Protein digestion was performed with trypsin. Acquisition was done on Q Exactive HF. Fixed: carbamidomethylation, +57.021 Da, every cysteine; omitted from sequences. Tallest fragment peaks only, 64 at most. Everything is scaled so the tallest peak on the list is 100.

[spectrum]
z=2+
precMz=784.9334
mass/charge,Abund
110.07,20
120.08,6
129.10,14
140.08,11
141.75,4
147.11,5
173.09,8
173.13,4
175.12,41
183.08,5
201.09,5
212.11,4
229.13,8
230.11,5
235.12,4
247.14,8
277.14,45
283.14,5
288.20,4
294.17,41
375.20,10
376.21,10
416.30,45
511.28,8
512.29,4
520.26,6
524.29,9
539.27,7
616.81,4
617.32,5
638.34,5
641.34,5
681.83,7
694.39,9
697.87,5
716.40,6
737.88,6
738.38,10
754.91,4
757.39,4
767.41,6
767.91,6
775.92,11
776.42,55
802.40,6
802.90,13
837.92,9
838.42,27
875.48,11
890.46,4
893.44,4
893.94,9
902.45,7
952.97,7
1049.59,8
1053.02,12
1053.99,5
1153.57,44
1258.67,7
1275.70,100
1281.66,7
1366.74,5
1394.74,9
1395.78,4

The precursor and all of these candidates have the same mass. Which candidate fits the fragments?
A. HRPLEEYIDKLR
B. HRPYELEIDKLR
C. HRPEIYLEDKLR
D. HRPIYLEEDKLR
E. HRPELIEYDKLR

Choice E (HRPELIEYDKLR). Matched b and y fragment ions: 12 for A, 12 for B, 14 for C, 12 for D and 16 for E.

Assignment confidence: high
Fragment assignments: 110.07 is imm(H), 175.12 is y1, 277.14 is b2-NH3, 288.20 is y2, 294.17 is b2, 416.30 is y3, 520.26 is b4, 638.34 is y10++, 641.34 is b10++, 694.39 is y5, 697.87 is b11++, 716.40 is y11++, 775.92 is p-H2O++, 776.42 is p-NH3++, 875.48 is b7, 1049.59 is y8, 1153.57 is b9, 1258.67 is y10-NH3, 1275.70 is y10, 1281.66 is b10, 1366.74 is a11, 1394.74 is b11